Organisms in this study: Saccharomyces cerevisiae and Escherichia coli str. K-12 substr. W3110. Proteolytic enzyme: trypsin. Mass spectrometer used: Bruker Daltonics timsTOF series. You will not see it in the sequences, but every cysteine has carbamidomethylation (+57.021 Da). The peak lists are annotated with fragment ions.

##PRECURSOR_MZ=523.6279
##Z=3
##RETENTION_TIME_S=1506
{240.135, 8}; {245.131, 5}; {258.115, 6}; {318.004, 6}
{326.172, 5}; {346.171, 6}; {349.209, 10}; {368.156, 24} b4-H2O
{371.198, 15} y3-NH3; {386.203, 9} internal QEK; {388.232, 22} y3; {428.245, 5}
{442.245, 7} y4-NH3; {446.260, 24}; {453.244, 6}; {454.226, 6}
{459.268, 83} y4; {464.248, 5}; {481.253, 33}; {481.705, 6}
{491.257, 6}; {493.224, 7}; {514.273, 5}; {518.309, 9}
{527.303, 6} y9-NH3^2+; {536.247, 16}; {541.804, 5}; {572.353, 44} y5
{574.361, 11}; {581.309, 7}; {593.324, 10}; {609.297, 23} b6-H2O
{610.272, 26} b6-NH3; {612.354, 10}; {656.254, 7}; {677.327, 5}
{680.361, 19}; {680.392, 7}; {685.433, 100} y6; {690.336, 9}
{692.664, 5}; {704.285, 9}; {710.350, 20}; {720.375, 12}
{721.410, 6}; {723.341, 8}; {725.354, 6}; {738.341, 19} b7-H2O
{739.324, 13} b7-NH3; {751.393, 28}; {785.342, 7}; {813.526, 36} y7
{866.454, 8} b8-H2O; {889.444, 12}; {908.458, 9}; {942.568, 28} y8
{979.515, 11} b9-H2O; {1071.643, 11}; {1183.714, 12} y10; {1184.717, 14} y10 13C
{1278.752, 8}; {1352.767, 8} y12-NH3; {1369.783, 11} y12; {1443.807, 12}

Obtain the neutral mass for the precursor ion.
With 1.00728 as the proton mass, (m/z − 1.00728) × 3 = 1567.862 Da.

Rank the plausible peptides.
QAGELQEKLIAVNR
Match probability: 0.99

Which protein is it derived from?
Small ribosomal subunit protein uS5 (rpsE, P0A7W3, Escherichia coli), residues 7 to 20.

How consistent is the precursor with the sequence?
The calculated m/z equals 523.6300; accordingly, the error equals -4.0 ppm.

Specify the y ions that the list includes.
y3, y4, y5, y6, y7, y8, y10 and y12.